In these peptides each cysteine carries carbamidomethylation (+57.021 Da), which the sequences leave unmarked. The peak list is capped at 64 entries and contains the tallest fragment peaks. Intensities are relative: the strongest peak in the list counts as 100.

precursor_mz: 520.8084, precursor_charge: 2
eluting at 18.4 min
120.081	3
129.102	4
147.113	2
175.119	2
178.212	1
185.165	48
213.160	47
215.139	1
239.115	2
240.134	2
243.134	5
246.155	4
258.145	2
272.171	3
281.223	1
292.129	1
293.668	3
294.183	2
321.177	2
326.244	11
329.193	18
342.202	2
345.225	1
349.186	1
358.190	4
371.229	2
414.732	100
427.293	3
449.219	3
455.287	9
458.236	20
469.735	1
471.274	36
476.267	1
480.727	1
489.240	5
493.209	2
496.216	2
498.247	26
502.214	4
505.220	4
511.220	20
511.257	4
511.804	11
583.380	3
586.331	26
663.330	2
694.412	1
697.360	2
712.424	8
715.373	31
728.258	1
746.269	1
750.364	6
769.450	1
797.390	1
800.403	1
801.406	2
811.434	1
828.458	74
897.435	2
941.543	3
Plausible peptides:
- VILEKEGPR - confident
Mods: none; Elemental formula: C46H81N13O14; Calculated monoisotopic mass: 1039.6026 Da; Intensity explained: 81%; Bond coverage: 8 of 8; Measured neutral mass: 1039.602 Da; Order not shown by the fragments: none
Peak labels: 175.12 (y1+); 185.17 (a2+); 213.16 (b2+); 215.14 (int(LE-CO)); 240.13 (int(EK-H2O)); 243.13 (int(LE)); 258.15 (int(EK)); 272.17 (y2+); 293.67 (y5++); 326.24 (b3+); 329.19 (y3+); 349.19 (y6-H2O++); 358.19 (y6++); 371.23 (int(LEK)); 414.73 (y7++); 427.29 (a4+); 455.29 (b4+); 458.24 (y4+); 471.27 (y8++); 511.80 (p-H2O++); 583.38 (b5+); 586.33 (y5+); 694.41 (b6-H2O+); 697.36 (y6-H2O+); 712.42 (b6+); 715.37 (y6+); 769.45 (b7+); 811.43 (y7-NH3+); 828.46 (y7+); 941.54 (y8+)

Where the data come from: Recorded for this sample: run type: standard. Peptides were fragmented with HCD. Source: synthetic peptides.